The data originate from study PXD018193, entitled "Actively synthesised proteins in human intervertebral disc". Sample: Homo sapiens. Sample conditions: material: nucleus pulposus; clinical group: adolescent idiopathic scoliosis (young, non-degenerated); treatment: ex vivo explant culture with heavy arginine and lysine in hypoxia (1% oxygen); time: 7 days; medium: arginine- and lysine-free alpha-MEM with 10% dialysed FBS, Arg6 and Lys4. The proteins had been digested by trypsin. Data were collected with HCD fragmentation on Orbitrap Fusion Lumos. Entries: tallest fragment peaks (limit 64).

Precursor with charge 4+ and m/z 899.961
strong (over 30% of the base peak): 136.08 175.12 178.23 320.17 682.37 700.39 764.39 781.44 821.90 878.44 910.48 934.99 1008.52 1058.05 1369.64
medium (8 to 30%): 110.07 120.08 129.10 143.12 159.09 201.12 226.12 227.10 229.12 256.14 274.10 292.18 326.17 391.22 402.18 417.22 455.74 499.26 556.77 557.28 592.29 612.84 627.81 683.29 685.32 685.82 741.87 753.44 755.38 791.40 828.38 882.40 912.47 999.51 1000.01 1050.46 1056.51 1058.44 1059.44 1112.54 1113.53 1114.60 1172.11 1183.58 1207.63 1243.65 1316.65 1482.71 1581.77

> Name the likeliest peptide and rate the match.
RYPPPAVESDAADIVFLIDSSEGVRPDGFAHIR
Assignment confidence: 99%
Close rivals: none in contention

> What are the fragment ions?
110.07 Imm-H, 120.08 Imm-F, 136.08 Imm-Y, 175.12 y1, 201.12 int VE-CO, 229.12 int VE, 274.10 int SDA, 292.18 a2, 320.17 b2, 391.22 b7(2+), 417.22 b3, 455.74 b8(2+), 499.26 b9(2+), 556.77 b10(2+), 557.28 b10(2+) isotope, 592.29 b11(2+), 612.84 y11(2+), 627.81 b12(2+), 682.37 b6, 685.32 b13(2+), 685.82 b13(2+) isotope, 700.39 y6, 741.87 b14(2+), 753.44 a7, 755.38 y14-H2O(2+), 764.39 y14(2+), 781.44 b7, 791.40 b15(2+), 821.90 y15(2+), 878.44 y16(2+), 910.48 b8, 912.47 y8, 934.99 y17(2+), 999.51 y18-H2O(2+), 1000.01 y18-NH3(2+), 1008.52 y18(2+), 1058.05 y19(2+), 1112.54 b10, 1114.60 y20(2+), 1172.11 y21(2+), 1183.58 b11, 1207.63 y22(2+), 1369.64 b13, 1482.71 b14